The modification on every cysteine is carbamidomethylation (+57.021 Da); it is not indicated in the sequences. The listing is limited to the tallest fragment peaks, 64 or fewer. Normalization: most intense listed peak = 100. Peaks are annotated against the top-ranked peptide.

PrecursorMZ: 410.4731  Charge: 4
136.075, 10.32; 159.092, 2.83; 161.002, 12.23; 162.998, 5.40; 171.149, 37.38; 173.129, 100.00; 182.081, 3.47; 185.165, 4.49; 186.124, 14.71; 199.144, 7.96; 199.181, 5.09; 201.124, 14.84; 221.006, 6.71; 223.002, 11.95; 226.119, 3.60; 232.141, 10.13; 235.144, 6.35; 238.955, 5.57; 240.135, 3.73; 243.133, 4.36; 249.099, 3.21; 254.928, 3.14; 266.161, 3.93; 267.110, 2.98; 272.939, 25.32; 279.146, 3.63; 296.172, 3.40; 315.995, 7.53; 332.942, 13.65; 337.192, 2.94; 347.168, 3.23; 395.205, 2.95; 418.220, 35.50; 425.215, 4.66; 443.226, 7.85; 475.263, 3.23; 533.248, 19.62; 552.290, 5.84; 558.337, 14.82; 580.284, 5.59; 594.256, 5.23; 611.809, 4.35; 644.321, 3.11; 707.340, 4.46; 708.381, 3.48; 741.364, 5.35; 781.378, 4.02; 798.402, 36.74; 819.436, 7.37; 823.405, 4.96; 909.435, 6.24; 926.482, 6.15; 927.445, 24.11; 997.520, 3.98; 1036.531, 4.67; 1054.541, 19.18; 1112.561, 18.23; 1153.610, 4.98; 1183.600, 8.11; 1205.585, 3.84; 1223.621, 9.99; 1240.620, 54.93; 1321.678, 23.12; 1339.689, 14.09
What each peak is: 173.129 is a2; 1240.620 is y11; 171.149 is VV-28 internal; 798.402 is y6; 418.220 is y3; 927.445 is y7; 1321.678 is y12-18; 533.248 is y4; 1112.561 is y9; 201.124 is b2; 186.124 is GK internal; 1339.689 is y12; 1183.600 is y10; 199.144 is VV internal; 909.435 is y7-18; 611.809 is y11-18(2+); 781.378 is y6-17; 266.161 is HK internal; 249.099 is EH-18 internal; 644.321 is y5-17; 267.110 is EH internal; 395.205 is y10(3+); 159.092 is imm. W
Potential peptides: {"SIVVGAGKEHKDGRW": "99%"}
PTMs: none
Formula: C72H115N23O21
Precursor mass error: -0.3 ppm
Bonds covered: 9 of 14
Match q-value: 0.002
Termini: one end was not made by the enzyme

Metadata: Source organism: Caenorhabditis elegans. The sample: strain: syp-4::ha(ie29); gfp::cosa-1(meIs8); genotype: HA-tagged SYP-4, GFP-tagged COSA-1; material: meiotic nuclei from germline; time: young adult (48 hours after L1); medium: peptone-enriched nematode growth medium with E. coli OP50; treatment: bait: anti-HA antibody (SYP-4::HA); extract: anti-HA immunoprecipitation, in-gel digestion. The peptides come from proteins digested with chymotrypsin.